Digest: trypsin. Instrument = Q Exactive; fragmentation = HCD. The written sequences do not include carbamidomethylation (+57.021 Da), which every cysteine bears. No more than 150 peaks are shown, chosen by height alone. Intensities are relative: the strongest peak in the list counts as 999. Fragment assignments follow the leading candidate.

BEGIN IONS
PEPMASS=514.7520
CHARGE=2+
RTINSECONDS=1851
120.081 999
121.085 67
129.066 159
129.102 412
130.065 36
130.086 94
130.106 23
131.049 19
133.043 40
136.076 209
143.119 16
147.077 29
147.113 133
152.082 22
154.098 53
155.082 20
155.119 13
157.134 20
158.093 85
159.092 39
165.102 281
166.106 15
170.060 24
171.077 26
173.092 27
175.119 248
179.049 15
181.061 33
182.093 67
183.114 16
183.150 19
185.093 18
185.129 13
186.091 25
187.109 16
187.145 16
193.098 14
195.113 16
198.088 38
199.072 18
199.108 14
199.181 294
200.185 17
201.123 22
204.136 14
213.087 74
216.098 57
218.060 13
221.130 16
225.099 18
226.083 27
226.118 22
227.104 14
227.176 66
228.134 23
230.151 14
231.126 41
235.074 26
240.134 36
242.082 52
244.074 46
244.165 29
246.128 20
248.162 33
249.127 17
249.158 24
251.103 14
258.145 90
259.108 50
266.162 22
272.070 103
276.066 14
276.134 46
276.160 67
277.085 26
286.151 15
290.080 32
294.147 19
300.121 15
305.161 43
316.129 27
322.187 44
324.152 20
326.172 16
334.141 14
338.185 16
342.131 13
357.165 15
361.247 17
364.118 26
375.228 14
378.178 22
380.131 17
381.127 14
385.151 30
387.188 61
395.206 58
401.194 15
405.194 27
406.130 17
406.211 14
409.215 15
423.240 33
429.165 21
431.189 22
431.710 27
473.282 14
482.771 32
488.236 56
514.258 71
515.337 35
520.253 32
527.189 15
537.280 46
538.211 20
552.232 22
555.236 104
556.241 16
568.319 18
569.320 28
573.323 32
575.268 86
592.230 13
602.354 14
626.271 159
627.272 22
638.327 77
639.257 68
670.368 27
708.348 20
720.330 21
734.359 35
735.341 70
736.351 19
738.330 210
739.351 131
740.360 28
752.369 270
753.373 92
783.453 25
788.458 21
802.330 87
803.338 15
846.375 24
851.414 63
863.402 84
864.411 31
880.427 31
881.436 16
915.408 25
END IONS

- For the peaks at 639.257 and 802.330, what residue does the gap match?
  The difference is 163.073, which corresponds to tyrosine (Y), residue mass 163.063.

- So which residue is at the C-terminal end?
  That is lysine (K).

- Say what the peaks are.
  129.102 y1-H2O; 199.181 a2; 738.330 y6-CH4SO; 136.076 imm(Y); 147.113 y1; 130.086 y1-NH3; 258.145 y2-H2O; 802.330 y6; 575.268 y5-CH4SO; 735.341 b6-H2O; 639.257 y5; 276.160 y2; 227.176 b2; 851.414 y7-CH4SO; 387.188 y3-H2O; 488.236 y4-CH4SO; 405.194 y3; 915.408 y7; 130.106 y1-H2O M+1; 552.232 y4; 736.351 b6-H2O M+1; 200.185 a2 M+1; 803.338 y6 M+1

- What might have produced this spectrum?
  ILYSM[Oxidation]EEK
Assignment confidence: almost certain
Runners-up: nothing close
Apparently also in the isolation window: FQNTNTFR, charge 2, m/z 514.25; its peaks: 175.119 y1; 276.134 b2; 322.187 y2; 537.280 y4; 638.327 y5; 752.369 y6; 880.427 y7